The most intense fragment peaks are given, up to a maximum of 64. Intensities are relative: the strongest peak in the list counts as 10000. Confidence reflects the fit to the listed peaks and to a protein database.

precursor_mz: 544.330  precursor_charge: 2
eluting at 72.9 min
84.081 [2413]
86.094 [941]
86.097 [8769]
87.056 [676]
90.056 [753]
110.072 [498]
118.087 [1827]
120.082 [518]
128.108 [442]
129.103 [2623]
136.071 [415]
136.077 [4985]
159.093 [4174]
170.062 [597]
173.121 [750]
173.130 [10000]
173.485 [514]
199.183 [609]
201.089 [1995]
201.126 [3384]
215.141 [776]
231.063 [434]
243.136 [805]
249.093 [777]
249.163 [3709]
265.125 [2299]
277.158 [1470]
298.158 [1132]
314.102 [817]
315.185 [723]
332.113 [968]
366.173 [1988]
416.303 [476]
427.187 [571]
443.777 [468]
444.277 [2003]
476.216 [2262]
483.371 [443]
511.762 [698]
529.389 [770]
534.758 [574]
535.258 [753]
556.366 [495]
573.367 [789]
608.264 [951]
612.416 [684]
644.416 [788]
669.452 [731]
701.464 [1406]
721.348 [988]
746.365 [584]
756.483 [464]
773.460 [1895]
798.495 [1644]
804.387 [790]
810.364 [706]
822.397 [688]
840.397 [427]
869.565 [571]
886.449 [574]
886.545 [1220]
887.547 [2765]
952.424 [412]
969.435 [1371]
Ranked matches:
1. SLWKKLLEA (99%)
Mods: none
Chemical formula: C52H86N12O13
Monoisotopic mass: 1086.6437 Da
Intensity explained: 44%
Bonds covered: 6 of 8
Protein: Spectrin alpha chain, non-erythrocytic 1 (SPTAN1, Q13813)
Protein's organism: Homo sapiens
Ion assignments: 90.056 -> y1+ | 573.367 -> y5+ | 701.464 -> y6+ | 887.547 -> y7+ | 444.277 -> y7++ | 201.126 -> b2+ | 756.483 -> b6+ | 869.565 -> b7+ | 201.089 -> y2-H2O+ | 173.130 -> a2+ | 483.371 -> int KKLL | 556.366 -> int LWKK | 84.081 -> imm. K-NH3 | 86.097 -> imm. L/I | 159.093 -> imm. W
Further peaks fit a co-eluting peptide: YIDDTLTM[+15.9949]V [z=2] - 118.087 -> y1+ | 265.125 -> y2+ | 277.158 -> b2+ | 366.173 -> y3+ | 608.264 -> b5+ | 721.348 -> b6+ | 810.364 -> y7+ | 822.397 -> b7+ | 969.435 -> b8+

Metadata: Sample species: Homo sapiens. Conditions of this sample: run type: fraction series; strain: SK-N-MC expressing HLA-A*02:01; material: cells; health: Ewing sarcoma; treatment: interferon gamma; dose: 100 IU/mL; time: 24 h; extract: HLA class I peptides (bb7.2 immunoprecipitation); fraction: 1. The peptides went into the measurement without being digested by a protease. Fragmentation by HCD; spectra measured on Orbitrap Fusion.